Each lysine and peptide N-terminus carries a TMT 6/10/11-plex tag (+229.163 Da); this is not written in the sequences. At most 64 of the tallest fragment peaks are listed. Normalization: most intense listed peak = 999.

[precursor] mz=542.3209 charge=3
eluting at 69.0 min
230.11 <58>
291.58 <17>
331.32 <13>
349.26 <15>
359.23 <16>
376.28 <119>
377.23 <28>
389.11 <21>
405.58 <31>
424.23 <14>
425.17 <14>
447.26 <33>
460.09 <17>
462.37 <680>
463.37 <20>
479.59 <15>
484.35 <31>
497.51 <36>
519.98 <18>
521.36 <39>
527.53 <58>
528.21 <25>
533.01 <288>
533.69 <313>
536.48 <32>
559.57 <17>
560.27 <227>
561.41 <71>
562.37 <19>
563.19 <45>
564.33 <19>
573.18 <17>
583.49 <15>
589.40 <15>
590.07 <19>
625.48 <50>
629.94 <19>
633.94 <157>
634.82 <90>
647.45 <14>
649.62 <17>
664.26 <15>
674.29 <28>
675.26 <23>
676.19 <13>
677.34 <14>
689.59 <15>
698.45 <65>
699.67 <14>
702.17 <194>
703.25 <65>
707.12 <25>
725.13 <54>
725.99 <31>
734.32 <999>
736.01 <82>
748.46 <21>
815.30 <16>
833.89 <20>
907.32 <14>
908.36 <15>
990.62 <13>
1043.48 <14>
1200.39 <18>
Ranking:
  ETIEIIDLAK plus a sodium ion in place of a proton (+21.982 Da), site not determined (fairly high, 90%)
Peak identities: 376.28 y1+ | 377.23 y1+ iso1 | 405.58 y5++ | 447.26 y2+ | 462.37 y6++ | 533.69 b7++ | 536.48 parent-H2O+++ | 560.27 y3+ | 561.41 y3+ iso1 | 633.94 y9++ | 674.29 a4+ | 702.17 b4+ | 703.25 b4+ iso1

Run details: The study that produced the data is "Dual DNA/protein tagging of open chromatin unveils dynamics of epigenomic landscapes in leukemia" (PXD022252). Organism(s): Homo sapiens. The sample: material: nuclear lysate; extract: streptavidin enrichment of biotin-tagged chromatin proteins. The peptides result from digestion with trypsin. Instrument: LTQ Orbitrap (fragmentation by CID). The fragment scans are low resolution (about ±0.5 m/z).